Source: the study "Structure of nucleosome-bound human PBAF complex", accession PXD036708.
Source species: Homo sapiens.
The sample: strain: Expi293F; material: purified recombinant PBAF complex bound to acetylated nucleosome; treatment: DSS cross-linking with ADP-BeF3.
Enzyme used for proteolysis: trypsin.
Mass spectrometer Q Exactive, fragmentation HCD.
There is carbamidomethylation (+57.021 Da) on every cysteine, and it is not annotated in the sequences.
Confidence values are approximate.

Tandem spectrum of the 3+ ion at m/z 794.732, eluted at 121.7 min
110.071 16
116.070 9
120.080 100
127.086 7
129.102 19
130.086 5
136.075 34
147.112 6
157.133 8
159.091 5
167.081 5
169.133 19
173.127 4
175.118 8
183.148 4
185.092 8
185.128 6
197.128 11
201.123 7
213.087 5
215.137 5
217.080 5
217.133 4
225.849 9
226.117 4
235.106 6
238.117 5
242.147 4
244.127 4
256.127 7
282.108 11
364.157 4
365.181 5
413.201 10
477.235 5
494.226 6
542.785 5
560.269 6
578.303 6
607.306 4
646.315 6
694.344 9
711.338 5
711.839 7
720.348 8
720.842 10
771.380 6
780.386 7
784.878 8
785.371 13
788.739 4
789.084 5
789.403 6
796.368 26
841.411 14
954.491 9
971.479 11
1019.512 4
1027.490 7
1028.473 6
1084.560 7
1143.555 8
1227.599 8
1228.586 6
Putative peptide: ALGPDTPFTAIAGSEIFSLEMSK
Match probability: 99%
Next best: none
Mods: none
Elemental formula: C107H168N24O35S
Calculated monoisotopic mass: 2381.1825 Da
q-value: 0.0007
Species: Homo sapiens
Specificity: one end was not made by the enzyme
Order not fixed by the main ion series: A1-L2, P4-A10, G13-E15, M21-S22
Fragment ions: 120.080 (imm. F) | 129.102 (y1-H2O) | 130.086 (y1-NH3) | 147.112 (y1) | 157.133 (a2) | 185.128 (b2) | 242.147 (b3) | 365.181 (y3) | 477.235 (internal SEIF) | 494.226 (y4) | 607.306 (y5) | 694.344 (y6) | 788.739 (p-H2O^3+) | 841.411 (y7) | 954.491 (y8) | 971.479 (b10) | 1084.560 (b11) | 1227.599 (y11)